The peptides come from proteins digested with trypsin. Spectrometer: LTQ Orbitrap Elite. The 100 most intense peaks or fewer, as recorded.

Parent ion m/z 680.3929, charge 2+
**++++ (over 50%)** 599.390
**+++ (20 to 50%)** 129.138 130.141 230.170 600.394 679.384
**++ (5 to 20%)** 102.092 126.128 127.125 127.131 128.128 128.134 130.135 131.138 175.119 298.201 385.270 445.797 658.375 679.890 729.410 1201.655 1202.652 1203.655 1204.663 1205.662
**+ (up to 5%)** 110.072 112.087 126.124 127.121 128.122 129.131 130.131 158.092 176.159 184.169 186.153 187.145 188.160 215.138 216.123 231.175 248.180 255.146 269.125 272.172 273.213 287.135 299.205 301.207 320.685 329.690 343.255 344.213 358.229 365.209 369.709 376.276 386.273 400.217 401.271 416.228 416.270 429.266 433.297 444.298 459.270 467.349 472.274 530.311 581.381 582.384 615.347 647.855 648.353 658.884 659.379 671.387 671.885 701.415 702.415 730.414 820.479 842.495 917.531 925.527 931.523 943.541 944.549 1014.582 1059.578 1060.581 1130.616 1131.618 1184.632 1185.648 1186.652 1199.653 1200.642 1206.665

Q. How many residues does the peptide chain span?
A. Residues: 11.

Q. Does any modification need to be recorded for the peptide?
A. Yes. The peptide carries the following: a TMT 6/10/11-plex tag on the N-terminus.

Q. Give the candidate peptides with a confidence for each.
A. [TMT6plex]-AGATQALTLER
Estimated probability: 99%

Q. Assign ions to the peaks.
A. 175.119 is y1 +R, 702.415 is y6, 931.523 is y8 +TQ, 1059.578 is y10 +GA, 301.207 is b1 +[TMT6plex]-A, 358.229 is b2 +G, 429.266 is b3 +A, 530.311 is b4 +T, 658.375 is b5 +Q, 729.410 is b6 +A, 842.495 is b7 +L, 943.541 is b8 +T, 158.092 is y1-NH3, 287.135 is y2-NH3, 400.217 is y3-NH3, 925.527 is b8-H2O, 273.213 is a1, 401.271 is a3, 701.415 is a6, 671.387 is precursor-H2O++, 112.087 is immonium R-NH3, 230.170 is intact tag, 126.124 is reporter ion, 126.128 is reporter ion, 127.121 is reporter ion, 127.125 is reporter ion, 127.131 is reporter ion, 128.122 is reporter ion, 128.128 is reporter ion, 128.134 is reporter ion, 129.131 is reporter ion, 129.138 is reporter ion, 130.131 is reporter ion, 130.135 is reporter ion, 130.141 is reporter ion, 131.138 is reporter ion, 231.175 is intact tag M+1, 659.379 is b5 M+1, 671.885 is precursor-H2O++ M+1, 730.414 is b6 M+1, 944.549 is b8 M+1, 1060.581 is y10 M+1

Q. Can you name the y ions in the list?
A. y1, y6, y8 and y10.

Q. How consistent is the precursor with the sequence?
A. The deviation from the calculated m/z of 680.3933 is -0.6 ppm.